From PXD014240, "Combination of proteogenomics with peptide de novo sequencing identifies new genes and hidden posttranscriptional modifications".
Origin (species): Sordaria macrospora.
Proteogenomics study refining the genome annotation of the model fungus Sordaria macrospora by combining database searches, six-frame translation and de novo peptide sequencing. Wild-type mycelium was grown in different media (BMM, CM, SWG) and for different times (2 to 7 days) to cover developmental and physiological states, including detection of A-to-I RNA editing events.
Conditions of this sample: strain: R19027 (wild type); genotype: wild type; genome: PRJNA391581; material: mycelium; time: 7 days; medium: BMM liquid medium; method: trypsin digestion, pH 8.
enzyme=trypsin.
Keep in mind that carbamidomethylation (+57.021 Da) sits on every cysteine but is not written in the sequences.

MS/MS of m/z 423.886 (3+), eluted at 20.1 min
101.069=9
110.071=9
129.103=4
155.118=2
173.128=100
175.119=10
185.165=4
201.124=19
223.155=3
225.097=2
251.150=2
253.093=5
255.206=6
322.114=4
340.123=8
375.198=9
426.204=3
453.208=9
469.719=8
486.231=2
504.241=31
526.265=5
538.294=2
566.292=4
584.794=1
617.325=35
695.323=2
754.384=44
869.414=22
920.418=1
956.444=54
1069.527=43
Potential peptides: {"TVISDHIEAER": "firm, 99%"}
Modified residues: none
Monoisotopic mass: 1268.6361 Da
Matched intensity: 92%
Cleavages seen: 8 of 10
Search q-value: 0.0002
Termini: one end was not made by the enzyme
Residues whose order the peaks leave open: T1-V2, A9-E10
Fragment matches: 110.071 Imm-H, 173.128 a2, 175.119 y1, 201.124 b2, 223.155 internal-HI-CO, 225.097 internal-DH-CO, 251.150 internal-HI, 253.093 internal-DH, 322.114 internal-SDH-H2O, 340.123 internal-SDH, 375.198 y3, 426.204 y7-H2O++, 453.208 internal-ISDH, 469.719 y8-H2O++, 486.231 y4-H2O, 504.241 y4, 526.265 y9-H2O++, 617.325 y5, 754.384 y6, 869.414 y7, 956.444 y8, 1069.527 y9